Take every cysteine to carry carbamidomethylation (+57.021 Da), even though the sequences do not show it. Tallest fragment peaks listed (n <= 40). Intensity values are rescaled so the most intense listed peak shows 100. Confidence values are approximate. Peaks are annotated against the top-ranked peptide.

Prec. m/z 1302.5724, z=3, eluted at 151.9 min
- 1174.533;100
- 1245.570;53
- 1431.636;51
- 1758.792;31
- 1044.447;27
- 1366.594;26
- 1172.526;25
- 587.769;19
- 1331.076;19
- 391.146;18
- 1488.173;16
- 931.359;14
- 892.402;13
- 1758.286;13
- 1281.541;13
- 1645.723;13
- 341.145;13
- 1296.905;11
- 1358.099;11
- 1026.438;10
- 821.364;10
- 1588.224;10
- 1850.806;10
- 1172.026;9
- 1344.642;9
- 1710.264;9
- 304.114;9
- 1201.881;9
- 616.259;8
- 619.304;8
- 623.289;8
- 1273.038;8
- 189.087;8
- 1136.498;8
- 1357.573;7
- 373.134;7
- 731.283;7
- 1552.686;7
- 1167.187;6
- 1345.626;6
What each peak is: 619.304 y(6) | 821.364 y(8) | 892.402 y(9) | 1174.533 y(12) | 587.769 y(12)++ | 1245.570 y(13) | 623.289 y(13)++ | 1344.642 y(14) | 1850.806 y(18) | 1431.636 y(28)++ | 1488.173 y(29)++ | 1552.686 y(30)++ | 1588.224 y(31)++ | 1645.723 y(32)++ | 1758.286 y(35)++ | 189.087 b(2) | 304.114 b(3) | 391.146 b(4) | 616.259 b(7) | 731.283 b(8) | 931.359 b(10) | 1044.447 b(11) | 1357.573 b(14) | 1281.541 b(25)++ | 1331.076 b(26)++ | 1366.594 b(27)++ | 373.134 b(4)-H2O | 1026.438 b(11)-H2O | 1273.038 b(25)-NH3++ | 1296.905 precursor-NH3+++ | 341.145 int PGAD | 1758.792 y(35)++ 13C
Candidates:
#1 STDSPGADAELPESAARDDAVFDDEVAPNAASDNASAEK (strong, 90%)
Molecular formula: C159H245N45O70
Calculated monoisotopic mass: 3904.6995 Da
Source protein: Beta/gamma crystallin domain-containing protein 1 (CRYBG1, Q9Y4K1)
Taxon: Homo sapiens

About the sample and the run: Species: Homo sapiens. The sample: material: cells; strain: 143B.TK- and its rho0 derivative (mixed); method: SILAC labelling, Q Exactive; silac mix: rho0 cells versus parental 143B.TK- cells. Digestion was done with trypsin. Fragmentation mode: HCD.